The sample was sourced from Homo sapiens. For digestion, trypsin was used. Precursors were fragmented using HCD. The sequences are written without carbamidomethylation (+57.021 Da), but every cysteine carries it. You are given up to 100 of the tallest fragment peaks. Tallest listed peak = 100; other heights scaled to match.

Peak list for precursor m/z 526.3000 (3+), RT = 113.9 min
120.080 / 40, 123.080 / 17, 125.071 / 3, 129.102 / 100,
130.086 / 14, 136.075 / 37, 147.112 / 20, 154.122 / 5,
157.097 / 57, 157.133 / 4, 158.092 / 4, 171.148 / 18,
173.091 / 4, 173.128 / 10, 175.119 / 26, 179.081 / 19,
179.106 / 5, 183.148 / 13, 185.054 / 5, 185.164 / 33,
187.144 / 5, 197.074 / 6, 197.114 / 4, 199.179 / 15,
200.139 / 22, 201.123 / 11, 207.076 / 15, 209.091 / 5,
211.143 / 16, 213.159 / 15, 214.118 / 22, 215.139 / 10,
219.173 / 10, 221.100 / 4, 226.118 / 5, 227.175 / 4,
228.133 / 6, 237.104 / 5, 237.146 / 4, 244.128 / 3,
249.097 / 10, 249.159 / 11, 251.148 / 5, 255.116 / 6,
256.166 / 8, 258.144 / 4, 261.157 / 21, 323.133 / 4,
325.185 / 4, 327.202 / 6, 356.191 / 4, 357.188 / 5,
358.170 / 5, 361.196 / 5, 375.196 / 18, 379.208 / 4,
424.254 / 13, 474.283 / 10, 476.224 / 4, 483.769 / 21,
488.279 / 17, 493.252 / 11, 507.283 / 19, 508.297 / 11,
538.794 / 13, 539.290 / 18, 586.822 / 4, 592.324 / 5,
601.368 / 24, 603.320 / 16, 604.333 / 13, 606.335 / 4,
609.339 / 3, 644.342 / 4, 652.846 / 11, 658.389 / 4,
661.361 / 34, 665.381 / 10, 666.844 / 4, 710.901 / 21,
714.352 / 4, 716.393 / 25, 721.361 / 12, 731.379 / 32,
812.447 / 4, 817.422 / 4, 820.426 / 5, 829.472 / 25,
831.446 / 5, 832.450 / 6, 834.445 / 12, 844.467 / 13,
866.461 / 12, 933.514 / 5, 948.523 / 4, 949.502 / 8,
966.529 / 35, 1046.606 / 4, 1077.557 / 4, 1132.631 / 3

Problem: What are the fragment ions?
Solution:
  147.11 y1 +K
  261.16 y2 +N
  375.20 y3 +N
  488.28 y4 +L
  601.37 y5 +L
  716.39 y6 +D
  829.47 y7 +L
  966.53 y8 +H
  483.77 y8^2
  604.33 y10^2 +LQ
  661.36 y11^2 +N
  710.90 y12^2 +V
  157.10 b1 +[+43.0058]-L
  256.17 b2 +V
  130.09 y1-NH3
  244.13 y2-NH3
  357.19 y3-H2O
  358.17 y3-NH3
  812.45 y7-NH3
  948.52 y8-H2O
  949.50 y8-NH3
  1077.56 y9-NH3
  538.79 y9-H2O^2
  539.29 y9-NH3^2
  652.85 y11-NH3^2
  731.38 b6-NH3
  844.47 b7-NH3
  129.10 a1
  199.18 int LL-CO
  200.14 int NL-CO
  214.12 int VN
  227.18 int LL
  228.13 int NL
  251.15 int HL
  327.20 int VNL
  356.19 int NLQ
  379.21 int LQH
  493.25 int NLQH

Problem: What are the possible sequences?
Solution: [+43.0058]-LVNLQHLDLLNNK
ID confidence: probable, 90%